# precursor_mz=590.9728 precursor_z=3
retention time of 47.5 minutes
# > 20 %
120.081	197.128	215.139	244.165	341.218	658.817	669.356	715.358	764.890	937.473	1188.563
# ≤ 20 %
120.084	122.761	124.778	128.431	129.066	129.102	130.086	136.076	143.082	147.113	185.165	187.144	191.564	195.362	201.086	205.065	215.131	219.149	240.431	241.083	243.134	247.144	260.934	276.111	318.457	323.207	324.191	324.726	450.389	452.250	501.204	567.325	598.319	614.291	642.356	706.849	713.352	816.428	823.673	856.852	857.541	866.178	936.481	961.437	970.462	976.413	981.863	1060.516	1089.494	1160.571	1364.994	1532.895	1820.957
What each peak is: 147.113 is y1 +K, 244.165 is y2 +P, 341.218 is y3 +P, 598.319 is y5 +EQ, 669.356 is y6 +A, 816.428 is y7 +F, 658.817 is y11 2+, 715.358 is y12 2+ +I, 764.890 is y13 2+ +V, 243.134 is b2 +EI, 129.102 is y1-H2O, 130.086 is y1-NH3, 323.207 is y3-H2O, 452.250 is y4-NH3, 324.191 is b3-H2O, 937.473 is b8-H2O, 706.849 is b12-H2O 2+, 215.139 is a2, 201.086 is int AE, 501.204 is int DRND, 120.081 is Imm-F
Best candidate: EIVIDRNDFAEQPPK
Estimated confidence: almost certain
Next best: none in contention
Mods: none | Calculated mass: 1769.8948 Da | Share of listed intensity explained: 59% | Measured neutral mass: 1769.897 Da

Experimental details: Species sampled: Candidatus Thiodictyon syntrophicum str. Cad16. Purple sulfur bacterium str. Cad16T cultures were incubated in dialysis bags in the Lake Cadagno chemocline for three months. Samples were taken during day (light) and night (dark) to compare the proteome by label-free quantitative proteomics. The sample: strain: Cad16T; genome: GCA_002813775.1; material: cells from in situ dialysis bag culture; medium: autotrophic Pfennig's medium II; setting: Lake Cadagno chemocline, in situ. Enzyme used for proteolysis: trypsin. MS2 spectra: HCD, acquired on Q Exactive.